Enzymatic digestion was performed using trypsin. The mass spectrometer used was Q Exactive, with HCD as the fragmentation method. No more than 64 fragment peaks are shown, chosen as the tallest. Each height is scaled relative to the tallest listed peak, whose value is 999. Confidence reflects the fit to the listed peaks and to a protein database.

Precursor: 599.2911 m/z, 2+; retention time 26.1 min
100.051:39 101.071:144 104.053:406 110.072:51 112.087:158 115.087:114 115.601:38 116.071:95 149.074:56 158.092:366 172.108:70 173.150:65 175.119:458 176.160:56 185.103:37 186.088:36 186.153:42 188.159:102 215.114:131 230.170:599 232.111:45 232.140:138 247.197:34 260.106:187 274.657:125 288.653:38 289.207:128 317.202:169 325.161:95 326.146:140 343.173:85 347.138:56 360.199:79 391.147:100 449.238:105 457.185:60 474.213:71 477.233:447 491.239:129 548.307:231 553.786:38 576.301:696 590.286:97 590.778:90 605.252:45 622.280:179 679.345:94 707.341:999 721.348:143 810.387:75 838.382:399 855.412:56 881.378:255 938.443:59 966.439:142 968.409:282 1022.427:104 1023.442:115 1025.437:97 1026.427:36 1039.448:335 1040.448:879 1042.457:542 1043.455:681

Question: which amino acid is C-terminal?
Arginine (R)

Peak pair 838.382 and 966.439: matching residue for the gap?
Here the gap is 128.057, a match for glutamine (Q) with its residue mass of 128.059.

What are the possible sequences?
[TMT6plex]-SC[Carbamidomethyl]VMMQGR (prob. 99%)

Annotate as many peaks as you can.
[(175.12, "y1 +R"), (232.14, "y2 +G"), (360.20, "y3 +Q"), (491.24, "y4 +M"), (622.28, "y5 +M"), (721.35, "y6 +V"), (881.38, "y7 +C[Carbamidomethyl]"), (317.20, "b1 +[TMT6plex]-S"), (477.23, "b2 +C[Carbamidomethyl]"), (576.30, "b3 +V"), (707.34, "b4 +M"), (838.38, "b5 +M"), (966.44, "b6 +Q"), (158.09, "y1-NH3"), (215.11, "y2-NH3"), (343.17, "y3-NH3"), (474.21, "y4-NH3"), (605.25, "y5-NH3"), (289.21, "a1"), (449.24, "a2"), (548.31, "a3"), (679.35, "a4"), (810.39, "a5"), (938.44, "a6"), (590.29, "prec-H2O²⁺"), (590.78, "prec-NH3²⁺"), (186.09, "internal QG"), (232.11, "internal C[Carbamidomethyl]V-CO"), (260.11, "internal C[Carbamidomethyl]V"), (391.15, "internal C[Carbamidomethyl]VM"), (101.07, "imm Q"), (104.05, "imm M"), (112.09, "imm R-NH3"), (230.17, "cleaved tag")]

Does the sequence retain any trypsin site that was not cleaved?
Missed cleavages: none.

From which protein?
Purine nucleoside phosphorylase (Pnp, P85973), residues 77 to 84.